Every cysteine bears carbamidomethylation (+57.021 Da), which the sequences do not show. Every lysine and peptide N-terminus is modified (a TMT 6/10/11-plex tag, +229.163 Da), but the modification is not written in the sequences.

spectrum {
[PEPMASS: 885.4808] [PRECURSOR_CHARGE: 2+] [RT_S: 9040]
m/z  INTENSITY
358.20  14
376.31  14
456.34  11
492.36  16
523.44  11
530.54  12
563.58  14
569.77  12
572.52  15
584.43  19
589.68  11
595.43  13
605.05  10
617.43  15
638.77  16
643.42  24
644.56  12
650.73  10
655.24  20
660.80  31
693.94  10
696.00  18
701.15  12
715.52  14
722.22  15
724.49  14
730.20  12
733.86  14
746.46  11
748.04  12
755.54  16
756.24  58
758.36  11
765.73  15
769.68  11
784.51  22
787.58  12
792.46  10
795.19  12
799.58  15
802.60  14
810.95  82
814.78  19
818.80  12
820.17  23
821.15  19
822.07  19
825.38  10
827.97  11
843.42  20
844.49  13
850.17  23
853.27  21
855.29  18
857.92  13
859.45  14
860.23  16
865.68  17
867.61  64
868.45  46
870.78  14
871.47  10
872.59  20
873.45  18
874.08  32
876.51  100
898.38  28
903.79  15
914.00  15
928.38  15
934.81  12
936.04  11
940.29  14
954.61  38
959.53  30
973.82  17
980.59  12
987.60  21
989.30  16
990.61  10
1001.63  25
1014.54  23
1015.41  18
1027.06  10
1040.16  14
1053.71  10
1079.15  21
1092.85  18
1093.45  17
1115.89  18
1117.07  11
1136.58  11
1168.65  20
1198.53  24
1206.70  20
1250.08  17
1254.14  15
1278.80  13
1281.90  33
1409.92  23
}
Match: YVYTPSLDLQTQL (confidence 99%)
Formula: C79[13C]4H129N16[15N]O25; Explained intensity: 17%; Backbone bonds with an ion: 6 of 12; Specificity: one end was not made by the enzyme; Stretches of unproven order: Y1-V2, S6-D8, Q10-L13
Identified fragments: 492.36 -> b2 | 655.24 -> b3 | 756.24 -> b4 | 825.38 -> a5 | 853.27 -> b5 | 876.51 -> p-H2O++ | 1014.54 -> y9 | 1015.41 -> y9 13C | 1168.65 -> b8 | 1278.80 -> y11 | 1281.90 -> b9

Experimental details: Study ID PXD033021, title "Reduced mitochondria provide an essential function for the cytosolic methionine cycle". The sample was sourced from Paratrimastix pyriformis. Recorded for this sample: material: cells; tmt channels: differential centrifugation subcellular fractions (LOPIT). Enzymatic digestion was performed using trypsin. The fragmentation method was CID, and the measurements were made on Orbitrap Fusion. Fragments were measured at unit resolution, so match them within 0.5 m/z.